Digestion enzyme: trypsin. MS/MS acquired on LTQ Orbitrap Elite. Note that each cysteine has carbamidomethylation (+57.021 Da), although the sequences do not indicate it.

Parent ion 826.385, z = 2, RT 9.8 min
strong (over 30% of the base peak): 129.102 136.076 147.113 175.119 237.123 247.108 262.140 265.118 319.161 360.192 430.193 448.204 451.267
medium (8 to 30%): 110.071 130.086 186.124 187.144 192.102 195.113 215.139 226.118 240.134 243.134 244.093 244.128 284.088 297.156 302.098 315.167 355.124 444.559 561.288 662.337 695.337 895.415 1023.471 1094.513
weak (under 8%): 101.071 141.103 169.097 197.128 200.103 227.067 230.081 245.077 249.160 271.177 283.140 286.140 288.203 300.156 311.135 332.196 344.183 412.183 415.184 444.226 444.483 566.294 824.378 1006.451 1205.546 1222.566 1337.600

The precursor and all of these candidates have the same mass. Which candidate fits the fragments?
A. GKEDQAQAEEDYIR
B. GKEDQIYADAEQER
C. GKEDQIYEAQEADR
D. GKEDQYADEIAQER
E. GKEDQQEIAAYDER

A - GKEDQAQAEEDYIR. Matched ions (b and y): 14 for A, 7 for B, 7 for C, 7 for D and 7 for E.

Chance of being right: 0.99
Fragment assignments:
- 101.071: immonium Q
- 136.076: immonium Y
- 169.097: b2-NH3
- 175.119: y1
- 186.124: b2
- 271.177: y2-NH3
- 288.203: y2
- 297.156: b3-H2O
- 315.167: b3
- 412.183: b4-H2O
- 430.193: b4
- 451.267: y3
- 566.294: y4
- 695.337: y5
- 824.378: y6
- 895.415: y7
- 1006.451: y8-NH3
- 1023.471: y8
- 1094.513: y9
- 1205.546: y10-NH3
- 1222.566: y10
- 1337.600: y11